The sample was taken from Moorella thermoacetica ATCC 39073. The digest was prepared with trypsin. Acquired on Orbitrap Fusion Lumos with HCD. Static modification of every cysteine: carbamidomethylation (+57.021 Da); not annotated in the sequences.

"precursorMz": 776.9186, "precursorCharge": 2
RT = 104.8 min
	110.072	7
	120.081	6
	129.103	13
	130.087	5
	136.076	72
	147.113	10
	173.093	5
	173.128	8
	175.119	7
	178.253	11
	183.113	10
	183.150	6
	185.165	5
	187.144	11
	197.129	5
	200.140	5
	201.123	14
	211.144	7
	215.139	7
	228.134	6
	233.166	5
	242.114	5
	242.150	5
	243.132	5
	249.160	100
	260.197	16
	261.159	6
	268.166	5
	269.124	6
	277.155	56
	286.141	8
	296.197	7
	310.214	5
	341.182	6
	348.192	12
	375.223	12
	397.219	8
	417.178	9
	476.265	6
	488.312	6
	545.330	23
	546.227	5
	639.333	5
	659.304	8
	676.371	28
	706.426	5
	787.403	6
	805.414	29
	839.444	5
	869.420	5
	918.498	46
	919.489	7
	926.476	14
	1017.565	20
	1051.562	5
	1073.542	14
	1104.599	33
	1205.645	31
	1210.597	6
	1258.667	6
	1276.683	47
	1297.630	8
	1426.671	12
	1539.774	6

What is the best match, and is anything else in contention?
#1 YLATSVLEMGLDLK (confidence 0.99)

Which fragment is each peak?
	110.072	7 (unassigned)
	120.081	6 (unassigned)
	129.103	13 (y1-H2O+)
	130.087	5 (y1-NH3+)
	136.076	72 (Y immonium)
	147.113	10 (y1+)
	173.093	5 (internal-AT)
	173.128	8 (unassigned)
	175.119	7 (unassigned)
	178.253	11 (unassigned)
	183.113	10 (unassigned)
	183.150	6 (unassigned)
	185.165	5 (unassigned)
	187.144	11 (unassigned)
	197.129	5 (unassigned)
	200.140	5 (unassigned)
	201.123	14 (unassigned)
	211.144	7 (unassigned)
	215.139	7 (internal-LE-CO)
	228.134	6 (unassigned)
	233.166	5 (unassigned)
	242.114	5 (unassigned)
	242.150	5 (unassigned)
	243.132	5 (internal-LE)
	249.160	100 (a2+)
	260.197	16 (y2+)
	261.159	6 (unassigned)
	268.166	5 (unassigned)
	269.124	6 (unassigned)
	277.155	56 (b2+)
	286.141	8 (internal-GLD)
	296.197	7 (unassigned)
	310.214	5 (unassigned)
	341.182	6 (unassigned)
	348.192	12 (b3+)
	375.223	12 (y3+)
	397.219	8 (unassigned)
	417.178	9 (internal-MGLD)
	476.265	6 (unassigned)
	488.312	6 (y4+)
	545.330	23 (y5+)
	546.227	5 (unassigned)
	639.333	5 (unassigned)
	659.304	8 (unassigned)
	676.371	28 (y6+)
	706.426	5 (unassigned)
	787.403	6 (y7-H2O+)
	805.414	29 (y7+)
	839.444	5 (unassigned)
	869.420	5 (unassigned)
	918.498	46 (y8+)
	919.489	7 (unassigned)
	926.476	14 (unassigned)
	1017.565	20 (y9+)
	1051.562	5 (unassigned)
	1073.542	14 (unassigned)
	1104.599	33 (y10+)
	1205.645	31 (y11+)
	1210.597	6 (unassigned)
	1258.667	6 (y12-H2O+)
	1276.683	47 (y12+)
	1297.630	8 (unassigned)
	1426.671	12 (unassigned)
	1539.774	6 (unassigned)